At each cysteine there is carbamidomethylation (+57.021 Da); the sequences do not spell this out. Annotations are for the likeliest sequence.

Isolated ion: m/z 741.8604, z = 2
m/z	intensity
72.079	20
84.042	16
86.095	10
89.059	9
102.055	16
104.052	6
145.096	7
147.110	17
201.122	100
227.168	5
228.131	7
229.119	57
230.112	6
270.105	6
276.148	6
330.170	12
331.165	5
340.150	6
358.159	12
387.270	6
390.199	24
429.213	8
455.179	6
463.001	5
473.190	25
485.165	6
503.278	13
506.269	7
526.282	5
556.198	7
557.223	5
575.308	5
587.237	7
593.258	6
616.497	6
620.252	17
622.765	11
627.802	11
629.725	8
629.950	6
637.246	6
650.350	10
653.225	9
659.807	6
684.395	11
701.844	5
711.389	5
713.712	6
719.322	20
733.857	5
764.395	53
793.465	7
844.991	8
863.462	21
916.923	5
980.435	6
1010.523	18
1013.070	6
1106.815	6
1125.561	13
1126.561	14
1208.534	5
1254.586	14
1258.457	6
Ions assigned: {"y1": 147.110, "y3": 390.199, "y4": 503.278, "y5": 650.350, "y6": 764.395, "y7": 863.462, "y8": 1010.523, "y9": 1125.561, "y10": 1254.586, "y10^2+": 627.802, "b2": 229.119, "b3": 358.159, "b4": 473.190, "b5": 620.252, "b6": 719.322, "b8": 980.435, "b3-H2O": 340.150, "b4-H2O": 455.179, "a2": 201.122, "a3": 330.170, "V immonium": 72.079, "L/I immonium": 86.095, "E immonium": 102.055, "y9 iso1": 1126.561}
Assignment: DLEDFVNFINEK (confidence 99%)
Molecular formula: C67H99N15O23; Share of listed intensity explained: 66%; Backbone bonds with an ion: 9 of 11; From protein: protein disulfide-isomerase (L484_001906, W9R6P5)

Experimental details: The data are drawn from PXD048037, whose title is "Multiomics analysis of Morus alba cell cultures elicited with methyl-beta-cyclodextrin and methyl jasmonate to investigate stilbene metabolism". The sample analysed here came from Morus alba. Recorded for this sample: material: suspension culture cells; extract: total protein, phenol extraction, tryptic digest; time: 72 h. Protein cleavage by trypsin. Acquisition details: instrument 6550 iFunnel Q-TOF LC/MS, fragmentation CID.